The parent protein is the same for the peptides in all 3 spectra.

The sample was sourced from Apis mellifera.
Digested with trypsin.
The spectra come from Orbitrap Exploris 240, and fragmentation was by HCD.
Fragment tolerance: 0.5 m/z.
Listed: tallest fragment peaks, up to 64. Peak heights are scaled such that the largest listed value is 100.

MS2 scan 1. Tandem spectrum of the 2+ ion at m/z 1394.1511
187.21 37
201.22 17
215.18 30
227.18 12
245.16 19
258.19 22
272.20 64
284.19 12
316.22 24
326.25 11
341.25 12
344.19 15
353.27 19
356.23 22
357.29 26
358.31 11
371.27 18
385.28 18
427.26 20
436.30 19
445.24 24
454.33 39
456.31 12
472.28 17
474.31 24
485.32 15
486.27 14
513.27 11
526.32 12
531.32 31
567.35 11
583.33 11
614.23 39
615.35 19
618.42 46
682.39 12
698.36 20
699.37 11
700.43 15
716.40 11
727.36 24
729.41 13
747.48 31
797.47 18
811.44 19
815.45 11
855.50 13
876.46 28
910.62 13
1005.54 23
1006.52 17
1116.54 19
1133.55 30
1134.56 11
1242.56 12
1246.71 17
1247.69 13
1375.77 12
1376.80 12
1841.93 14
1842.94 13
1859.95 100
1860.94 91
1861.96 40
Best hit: TLGISLDEVPEEEEIQEEESGPTEK
How sure: 99%
Fragment annotation: y16 at 1859.95 | y16 13C at 1860.94 | b3 at 272.20 | y6 at 618.42 | b5-H2O at 454.33 | a2 at 187.21 | y5 at 531.32 | y7 at 747.48 | y10 at 1133.55 | b2 at 215.18 | y8 at 876.46 | a4 at 357.29 | y4 at 474.31 | y9 at 1005.54 | y2-H2O at 258.19 | y10-NH3 at 1116.54 | b8-H2O at 811.44 | b4 at 385.28 | y11 at 1246.71 | b5 at 472.28 | y9 13C at 1006.52 | b7 at 700.43 | y16-H2O at 1841.93 | y11 13C at 1247.69 | y7-H2O at 729.41 | y16-H2O 13C at 1842.94 | b9-H2O at 910.62 | y12 13C at 1376.80 | y4-H2O at 456.31 | y12 at 1375.77 | b7-H2O at 682.39 | y10 13C at 1134.56 | y5-H2O at 513.27 | b6-H2O at 567.35

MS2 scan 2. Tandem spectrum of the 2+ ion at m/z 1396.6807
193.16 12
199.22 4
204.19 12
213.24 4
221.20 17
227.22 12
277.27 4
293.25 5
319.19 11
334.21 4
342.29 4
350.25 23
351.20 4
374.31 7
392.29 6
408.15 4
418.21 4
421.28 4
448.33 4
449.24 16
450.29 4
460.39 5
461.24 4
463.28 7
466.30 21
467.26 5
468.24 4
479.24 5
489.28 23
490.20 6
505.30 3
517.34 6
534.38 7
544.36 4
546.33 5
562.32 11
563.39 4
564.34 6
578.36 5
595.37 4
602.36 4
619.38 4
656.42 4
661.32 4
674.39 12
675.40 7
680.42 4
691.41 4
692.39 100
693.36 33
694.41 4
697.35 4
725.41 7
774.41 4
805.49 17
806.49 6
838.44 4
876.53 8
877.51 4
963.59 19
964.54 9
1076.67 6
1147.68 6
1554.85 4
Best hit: GYEVLYLTEAVDEYAISALPEFDGK
How sure: 99%
Fragment annotation: y6 at 692.39 | y6 13C at 693.36 | b3 at 350.25 | y4 at 466.30 | y9 at 963.59 | y7 at 805.49 | b2 at 221.20 | b4 at 449.24 | a2 at 193.16 | y6-H2O at 674.39 | y2 at 204.19 | b5 at 562.32 | y3 at 319.19 | y9 13C at 964.54 | y8 at 876.53 | b6 at 725.41 | a5 at 534.38 | y7 13C at 806.49 | y10 at 1076.67 | y11 at 1147.68 | y4 13C at 467.26 | y5-NH3 at 578.36 | y5 at 595.37 | b3 13C at 351.20 | a4 at 421.28 | y14 at 1554.85 | a6 at 697.35 | b5 13C at 563.39 | b5-H2O at 544.36 | y4-H2O at 448.33 | b7 at 838.44 | b4 13C at 450.29 | y8 13C at 877.51

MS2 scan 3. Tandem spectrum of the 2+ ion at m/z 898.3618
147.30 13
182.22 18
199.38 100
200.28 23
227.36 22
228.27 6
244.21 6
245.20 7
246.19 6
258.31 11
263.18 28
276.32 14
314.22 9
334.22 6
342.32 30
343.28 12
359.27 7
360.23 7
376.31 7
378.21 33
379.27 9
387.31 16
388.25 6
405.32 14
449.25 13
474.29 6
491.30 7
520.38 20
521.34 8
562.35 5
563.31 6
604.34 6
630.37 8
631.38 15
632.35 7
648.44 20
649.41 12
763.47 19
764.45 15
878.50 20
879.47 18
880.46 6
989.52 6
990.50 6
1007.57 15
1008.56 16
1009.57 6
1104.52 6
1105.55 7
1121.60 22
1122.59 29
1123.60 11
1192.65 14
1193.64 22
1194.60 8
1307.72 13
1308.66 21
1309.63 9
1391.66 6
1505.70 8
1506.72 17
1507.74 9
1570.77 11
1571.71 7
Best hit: IIDM[Oxidation]DANEDDQDEEK
How sure: 99%
Fragment annotation: a2 at 199.38 | b3 at 342.32 | y9 at 1121.60 | b2 at 227.36 | y7 at 878.50 | y5 at 648.44 | y4 at 520.38 | y6 at 763.47 | y3-H2O at 387.31 | y5-NH3 at 631.38 | y8 at 1007.57 | y2 at 276.32 | y10 at 1192.65 | y3 at 405.32 | y11 at 1307.72 | y1 at 147.30 | y2-H2O at 258.31 | a3 at 314.22 | y4 13C at 521.34 | y5-H2O at 630.37 | y5-NH3 13C at 632.35 | y8-NH3 at 990.50 | y9-NH3 at 1104.52 | y8-H2O at 989.52 | b5 at 604.34 | b12 at 1391.66

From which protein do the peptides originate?
Heat shock protein 83 (412150, A0A7M7R608).

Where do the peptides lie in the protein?
GYEVLYLTEAVDEYAISALPEFDGK (567-591), TLGISLDEVPEEEEIQEEESGPTEK (750-774), IIDMDANEDDQDEEK (780-794).

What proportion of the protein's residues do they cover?
8% of the protein: 65 of 798 residues.